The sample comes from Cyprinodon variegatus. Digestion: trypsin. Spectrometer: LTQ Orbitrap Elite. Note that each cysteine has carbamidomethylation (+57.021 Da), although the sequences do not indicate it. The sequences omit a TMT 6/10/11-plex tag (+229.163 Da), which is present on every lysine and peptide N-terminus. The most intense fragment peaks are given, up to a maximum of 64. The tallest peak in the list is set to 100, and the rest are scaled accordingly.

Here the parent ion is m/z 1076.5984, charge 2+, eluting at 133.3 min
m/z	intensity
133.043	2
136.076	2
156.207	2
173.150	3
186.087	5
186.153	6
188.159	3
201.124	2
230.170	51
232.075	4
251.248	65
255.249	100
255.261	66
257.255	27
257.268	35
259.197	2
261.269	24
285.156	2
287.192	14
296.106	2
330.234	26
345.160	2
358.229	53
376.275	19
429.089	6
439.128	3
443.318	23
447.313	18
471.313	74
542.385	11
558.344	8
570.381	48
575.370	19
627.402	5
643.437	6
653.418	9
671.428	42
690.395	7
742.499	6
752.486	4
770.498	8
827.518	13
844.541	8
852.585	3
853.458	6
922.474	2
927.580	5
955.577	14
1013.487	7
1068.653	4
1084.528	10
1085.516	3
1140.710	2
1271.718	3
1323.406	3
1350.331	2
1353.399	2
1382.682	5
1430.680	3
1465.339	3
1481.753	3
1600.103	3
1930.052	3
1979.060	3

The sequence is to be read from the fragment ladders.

The neutral mass calculated from the precursor m/z 1076.5984 and charge 2+ is 2151.182 Da.

y ladder as read from the C-terminus, with water plus a proton (19.018) as the base:
y1 376.275: +357.257 = K(+229.16)
y2 447.313: +71.038 = A
y3 575.370: +128.057 = Q
y4 690.395: +115.025 = D
y5 853.458: +163.063 = Y
y6 1013.487: +160.029 = C(+57.02)
y7 1084.528: +71.041 = A
y? 1382.682: +298.154 = residues left unassigned
y? 1481.753: +99.071 = V
Mass difference, last y ion to MH+: 670.44 = residues left unassigned

In the b series, reading runs from the N-terminus and begins at a proton (1.007):
b1 287.192: +286.185 = G with the terminal +229.16
b2 358.229: +71.037 = A
b3 471.313: +113.084 = L/I
b4 570.381: +99.068 = V
b5 671.428: +101.047 = T
b6 770.498: +99.070 = V
b7 827.518: +57.020 = G
b8 955.577: +128.059 = Q
b9 1068.653: +113.076 = L/I

Peptide match GALVTVGQLACYDQAK; calc. mass 2151.176 Da. The mass differences alone cannot distinguish L from I.

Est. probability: 0.99
Explained peaks:
C(cam) immonium: 133.043
Y immonium: 136.076
internal GQ: 186.087
internal VT: 201.124
cleaved tag: 230.170
internal AC: 232.075
a1: 259.197
internal VGQ: 285.156
b1: 287.192
a2: 330.234
internal LAC: 345.160
b2: 358.229
y1: 376.275
internal CYD: 439.128
a3: 443.318
y2: 447.313
b3: 471.313
a4: 542.385
y3-NH3: 558.344
b4: 570.381
y3: 575.370
a5: 643.437
b5-H2O: 653.418
b5: 671.428
y4: 690.395
a6: 742.499
b6-H2O: 752.486
b6: 770.498
b7: 827.518
y5: 853.458
a8: 927.580
b8: 955.577
y6: 1013.487
b9: 1068.653
y7: 1084.528
y10: 1382.682
y11: 1481.753